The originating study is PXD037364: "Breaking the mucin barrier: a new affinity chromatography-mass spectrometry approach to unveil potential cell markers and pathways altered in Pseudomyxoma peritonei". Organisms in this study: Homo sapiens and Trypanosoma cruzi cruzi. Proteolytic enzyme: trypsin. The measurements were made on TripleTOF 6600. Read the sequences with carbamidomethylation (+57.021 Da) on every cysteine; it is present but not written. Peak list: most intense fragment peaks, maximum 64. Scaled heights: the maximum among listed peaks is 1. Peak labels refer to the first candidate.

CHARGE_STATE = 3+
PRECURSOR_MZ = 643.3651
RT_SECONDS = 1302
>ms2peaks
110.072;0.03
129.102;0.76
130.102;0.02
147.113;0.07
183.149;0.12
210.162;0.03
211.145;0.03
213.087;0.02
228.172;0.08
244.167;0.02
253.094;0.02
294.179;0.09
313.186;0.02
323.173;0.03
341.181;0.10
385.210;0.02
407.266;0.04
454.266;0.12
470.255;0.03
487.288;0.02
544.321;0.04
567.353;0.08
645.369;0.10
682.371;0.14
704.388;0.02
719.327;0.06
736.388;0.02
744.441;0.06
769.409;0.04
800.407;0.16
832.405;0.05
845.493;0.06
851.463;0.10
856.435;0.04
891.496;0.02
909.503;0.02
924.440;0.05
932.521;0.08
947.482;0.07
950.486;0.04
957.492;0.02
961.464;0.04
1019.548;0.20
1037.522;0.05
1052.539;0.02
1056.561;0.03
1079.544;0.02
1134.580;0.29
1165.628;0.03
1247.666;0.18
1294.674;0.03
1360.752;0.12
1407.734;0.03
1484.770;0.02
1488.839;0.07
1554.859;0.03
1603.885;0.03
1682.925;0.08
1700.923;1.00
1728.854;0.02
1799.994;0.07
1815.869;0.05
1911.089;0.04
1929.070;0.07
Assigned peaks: 1700.92 (y15), 129.10 (y1-H2O), 1134.58 (y10), 1019.55 (y9), 1247.67 (y11), 1360.75 (y12), 454.27 (int(PDKL)), 645.37 (y5), 341.18 (int(PDK)), 294.18 (y2), 1682.93 (y15-H2O), 567.35 (int(PDKLL)), 932.52 (y8), 228.17 (b2), 1799.99 (y16), 147.11 (y1), 1488.84 (y13), 845.49 (y7), 744.44 (y6), 544.32 (y4), 407.27 (y3), 110.07 (Imm-H), 1603.89 (y14), 210.16 (b2-H2O), 211.15 (b2-NH3), 891.50 (b16++), 213.09 (int(PD))
Proposed sequence: KVPDKLLDSSTVTHLFK - 99%
Mods: none; Elemental formula: C88H146N22O26; Monoisotopic mass: 1927.0779 Da; Precursor error: -2.3 ppm; Share of listed intensity explained: 71%; Bond coverage: 16 of 16; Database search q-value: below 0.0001